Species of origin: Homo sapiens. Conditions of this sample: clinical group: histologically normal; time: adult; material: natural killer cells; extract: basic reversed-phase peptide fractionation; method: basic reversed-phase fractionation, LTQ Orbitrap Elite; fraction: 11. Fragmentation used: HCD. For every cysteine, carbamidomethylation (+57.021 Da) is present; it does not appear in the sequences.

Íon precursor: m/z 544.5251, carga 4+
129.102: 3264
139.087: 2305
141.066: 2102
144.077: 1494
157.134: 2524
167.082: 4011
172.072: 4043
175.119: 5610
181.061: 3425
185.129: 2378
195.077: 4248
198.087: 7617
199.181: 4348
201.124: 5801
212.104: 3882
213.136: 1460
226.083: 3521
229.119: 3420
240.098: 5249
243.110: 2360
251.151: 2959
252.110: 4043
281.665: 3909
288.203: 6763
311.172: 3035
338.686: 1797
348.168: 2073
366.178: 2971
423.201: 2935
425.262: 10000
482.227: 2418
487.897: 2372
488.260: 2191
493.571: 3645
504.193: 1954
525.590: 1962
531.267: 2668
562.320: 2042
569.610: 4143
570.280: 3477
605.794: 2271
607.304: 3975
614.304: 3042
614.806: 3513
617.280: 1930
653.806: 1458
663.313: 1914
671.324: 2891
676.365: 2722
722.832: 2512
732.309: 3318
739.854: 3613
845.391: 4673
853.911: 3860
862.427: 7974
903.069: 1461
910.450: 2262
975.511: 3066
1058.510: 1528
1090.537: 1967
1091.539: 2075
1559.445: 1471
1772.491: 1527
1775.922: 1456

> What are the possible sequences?
* [+43.0058]-QALIDLHNHDLGENHHLR [almost certain]

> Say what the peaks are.
a1+ = 144.08, int. AL-CO = 157.13, b1+ = 172.07, y1+ = 175.12, int. AL = 185.13, int. ID-CO = 201.12, y3++ = 213.14, b2-NH3+ = 226.08, int. ID = 229.12, b2+ = 243.11, int. LH = 251.15, int. HN = 252.11, y4++ = 281.67, y2+ = 288.20, y5++ = 338.69, int. DLH = 366.18, y7-NH3++ = 423.20, y3+ = 425.26, y8++ = 488.26, y12+++ = 493.57, int. HNHD = 504.19, y13+++ = 531.27, y4+ = 562.32, y14+++ = 569.61, y10-NH3++ = 605.79, y15+++ = 607.30, y10++ = 614.30, y10++ isotope = 614.81, y11++ = 671.32, y5+ = 676.37, y12++ = 739.85, y14++ = 853.91, y7+ = 862.43, y15++ = 910.45, y8+ = 975.51, y9+ = 1090.54, y9+ isotope = 1091.54

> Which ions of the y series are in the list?
y1, y2, y3, y4, y5, y7, y8, y9, y10, y11, y12, y13, y14 and y15.